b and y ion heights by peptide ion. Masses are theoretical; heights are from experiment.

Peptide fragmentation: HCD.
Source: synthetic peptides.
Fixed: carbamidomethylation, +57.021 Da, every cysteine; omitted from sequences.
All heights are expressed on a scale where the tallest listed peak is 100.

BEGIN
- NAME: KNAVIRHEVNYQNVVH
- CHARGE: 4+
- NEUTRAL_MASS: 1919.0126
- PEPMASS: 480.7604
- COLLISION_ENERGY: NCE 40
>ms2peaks
156.077 | 100 "y1"
255.145 | 11 "y2"
581.328 | 9 "b10^2"
474.772 | 9 "b8^2"
468.257 | 5 "y4"
410.251 | 4 "b7^2"
524.307 | 4 "b9^2"
354.214 | 2 "y3"
596.315 | 2 "y5"
662.860 | 1 "b11^2"
END

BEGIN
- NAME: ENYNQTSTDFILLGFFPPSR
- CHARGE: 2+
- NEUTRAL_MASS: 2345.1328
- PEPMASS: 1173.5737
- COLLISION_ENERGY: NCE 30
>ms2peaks
456.257 | 100 "y4"
807.415 | 62 "y7"
1033.583 | 41 "y9"
603.325 | 27 "y5"
920.499 | 24 "y8"
1596.842 | 17 "y14"
244.093 | 15 "b2"
1146.667 | 14 "y10"
1293.735 | 13 "y11"
1509.810 | 12 "y13"
1697.890 | 11 "y15"
1408.762 | 10 "y12"
649.258 | 6 "b5"
359.204 | 5 "y3"
750.393 | 5 "y6"
175.119 | 4 "y1"
407.156 | 3 "b3"
END

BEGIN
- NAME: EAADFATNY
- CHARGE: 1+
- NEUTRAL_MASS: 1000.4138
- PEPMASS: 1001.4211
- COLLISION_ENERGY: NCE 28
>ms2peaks
605.257 | 100 "b6"
534.219 | 96 "b5"
387.151 | 83 "b4"
706.304 | 44 "b7"
296.124 | 37 "y2"
272.124 | 31 "b3"
397.172 | 29 "y3"
201.087 | 22 "b2"
820.347 | 19 "b8"
615.277 | 17 "y5"
468.209 | 17 "y4"
801.341 | 6 "y7"
END

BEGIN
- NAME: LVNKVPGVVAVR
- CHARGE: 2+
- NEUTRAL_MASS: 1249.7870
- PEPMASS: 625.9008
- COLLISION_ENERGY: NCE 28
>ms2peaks
697.436 | 100 "y7"
554.366 | 34 "b5"
796.504 | 18 "y8"
455.298 | 13 "b4"
519.825 | 11 "y10^2"
327.203 | 8 "b3"
213.160 | 7 "b2"
1038.642 | 6 "y10"
924.599 | 4 "y9"
569.359 | 3 "y11^2"
175.119 | 2 "y1"
600.383 | 2 "y6"
462.803 | 2 "y9^2"
349.221 | 1 "y7^2"
444.293 | 1 "y4"
345.224 | 1 "y3"
651.419 | 1 "b6"
543.361 | 1 "y5"
807.509 | 1 "b8"
1076.683 | 1 "b11"
398.756 | 1 "y8^2"
977.614 | 1 "b10"
274.187 | 1 "y2"
453.792 | 1 "b9^2"
906.577 | 1 "b9"
1137.710 | 1 "y11"
708.440 | 1 "b7"
489.311 | 1 "b10^2"
END

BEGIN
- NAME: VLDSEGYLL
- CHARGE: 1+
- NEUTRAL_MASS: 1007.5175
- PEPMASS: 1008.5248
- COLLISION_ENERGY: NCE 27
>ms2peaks
764.346 | 100 "b7"
601.283 | 37 "b6"
877.430 | 36 "b8"
328.187 | 26 "b3"
544.261 | 22 "b5"
213.160 | 16 "b2"
415.219 | 11 "b4"
245.186 | 9 "y2"
594.313 | 8 "y5"
681.345 | 4 "y6"
408.249 | 3 "y3"
END

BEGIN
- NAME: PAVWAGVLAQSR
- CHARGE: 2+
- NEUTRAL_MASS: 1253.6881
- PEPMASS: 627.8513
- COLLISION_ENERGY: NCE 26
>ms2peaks
730.421 | 100 "y7"
987.537 | 95 "y9"
801.458 | 79 "y8"
268.166 | 63 "b3"
169.097 | 46 "b2"
525.282 | 37 "b5"
1086.605 | 35 "y10"
574.331 | 24 "y5"
454.245 | 23 "b4"
461.247 | 18 "y4"
1157.643 | 12 "y11"
681.372 | 12 "b7"
673.399 | 12 "y6"
582.303 | 8 "b6"
794.456 | 7 "b8"
390.210 | 7 "y3"
262.151 | 5 "y2"
543.806 | 5 "y10^2"
175.119 | 4 "y1"
494.272 | 4 "y9^2"
865.493 | 3 "b9"
993.552 | 2 "b10"
END

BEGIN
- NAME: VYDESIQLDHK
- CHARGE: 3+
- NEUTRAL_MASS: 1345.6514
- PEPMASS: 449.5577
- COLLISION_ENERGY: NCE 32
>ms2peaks
284.172 | 100 "y2"
840.457 | 70 "y7"
640.341 | 64 "y5"
512.283 | 51 "y4"
399.199 | 39 "y3"
753.425 | 34 "y6"
969.500 | 26 "y8"
624.299 | 26 "y10^2"
1084.527 | 23 "y9"
542.767 | 20 "y9^2"
263.139 | 13 "b2"
147.113 | 13 "y1"
420.732 | 11 "y7^2"
378.166 | 10 "b3"
485.254 | 9 "y8^2"
594.241 | 6 "b5"
377.216 | 4 "y6^2"
507.209 | 3 "b4"
320.674 | 3 "y5^2"
END

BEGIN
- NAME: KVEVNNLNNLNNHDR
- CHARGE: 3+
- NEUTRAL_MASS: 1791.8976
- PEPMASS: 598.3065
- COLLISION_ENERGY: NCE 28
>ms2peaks
655.291 | 100 "y5"
783.374 | 56 "y13^2"
684.367 | 52 "b6"
996.461 | 38 "y8"
832.909 | 37 "y14^2"
541.248 | 36 "y4"
768.375 | 32 "y6"
882.418 | 32 "y7"
175.119 | 31 "y1"
669.319 | 26 "y11^2"
718.853 | 23 "y12^2"
513.272 | 22 "b9^2"
427.205 | 18 "y3"
290.146 | 17 "y2"
797.452 | 17 "b7"
441.712 | 17 "y7^2"
1025.537 | 17 "b9"
228.171 | 17 "b2"
357.213 | 15 "b3"
498.734 | 15 "y8^2"
570.325 | 14 "b5"
384.691 | 14 "y6^2"
911.495 | 13 "b8"
342.687 | 11 "b6^2"
555.276 | 11 "y9^2"
456.282 | 11 "b4"
328.149 | 10 "y5^2"
612.297 | 9 "y10^2"
569.814 | 8 "b10^2"
399.229 | 7 "b7^2"
809.900 | 5 "b14^2"
1109.545 | 5 "y9"
271.128 | 4 "y4^2"
214.106 | 3 "y3^2"
285.666 | 3 "b5^2"
752.387 | 2 "b13^2"
1138.621 | 2 "b10"
END

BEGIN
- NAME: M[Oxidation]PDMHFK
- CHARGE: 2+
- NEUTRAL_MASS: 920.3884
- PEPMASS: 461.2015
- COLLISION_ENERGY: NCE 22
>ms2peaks
774.360 | 100 "y6"
147.113 | 83 "y1"
677.308 | 64 "y5"
294.181 | 60 "y2"
628.222 | 43 "b5"
387.684 | 30 "y6^2"
775.290 | 25 "b6"
562.281 | 25 "y4"
245.095 | 22 "b2"
360.122 | 10 "b3"
431.240 | 9 "y3"
491.163 | 8 "b4"
END